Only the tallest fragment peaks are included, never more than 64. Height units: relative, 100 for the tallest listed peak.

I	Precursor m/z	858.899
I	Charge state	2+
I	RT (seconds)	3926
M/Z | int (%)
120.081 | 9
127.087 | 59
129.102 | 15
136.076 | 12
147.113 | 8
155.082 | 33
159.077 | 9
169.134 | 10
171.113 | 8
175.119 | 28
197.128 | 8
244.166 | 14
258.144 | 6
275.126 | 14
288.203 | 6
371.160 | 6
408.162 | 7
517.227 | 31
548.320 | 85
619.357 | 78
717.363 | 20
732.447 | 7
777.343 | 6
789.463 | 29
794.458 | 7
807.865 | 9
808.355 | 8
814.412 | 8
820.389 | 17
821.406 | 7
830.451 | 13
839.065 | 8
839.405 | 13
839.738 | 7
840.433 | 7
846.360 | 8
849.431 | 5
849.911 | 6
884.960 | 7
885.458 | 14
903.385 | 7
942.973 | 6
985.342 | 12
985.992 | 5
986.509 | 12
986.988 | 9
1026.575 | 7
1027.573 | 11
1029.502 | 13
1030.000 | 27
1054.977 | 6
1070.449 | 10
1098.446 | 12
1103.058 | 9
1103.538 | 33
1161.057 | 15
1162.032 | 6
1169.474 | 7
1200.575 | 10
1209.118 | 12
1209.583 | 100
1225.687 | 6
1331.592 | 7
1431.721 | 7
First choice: HHNQPYC(triox)GIAPYIR
Estimated probability: 90%
Modified residues: trioxidation on C7
Calculated mass: 1715.7838 Da
Matched intensity: 34%
Bond coverage: 9 of 13
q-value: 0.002
Protein: U1 small nuclear ribonucleoprotein 70 kDa (SNRNP70, P08621)
Protein's organism: Homo sapiens
Observed mass: 1715.783 Da
Order not fixed by the main ion series: N3-Q4, P5-Y6, P11-Y12
Peak labels: {"548.320": "y4", "619.357": "y5", "517.227": "b4", "789.463": "y7", "175.119": "y1", "275.126": "b2", "1098.446": "b9", "136.076": "imm Y", "1200.575": "y10", "1070.449": "a9", "732.447": "y6", "1169.474": "b10", "777.343": "b6", "288.203": "y2", "371.160": "b3-H2O"}

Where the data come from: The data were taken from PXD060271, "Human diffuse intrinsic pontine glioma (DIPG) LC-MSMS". The material is from Homo sapiens. Digested with trypsin. Spectra were acquired by HCD fragmentation; the instrument was Q Exactive HF.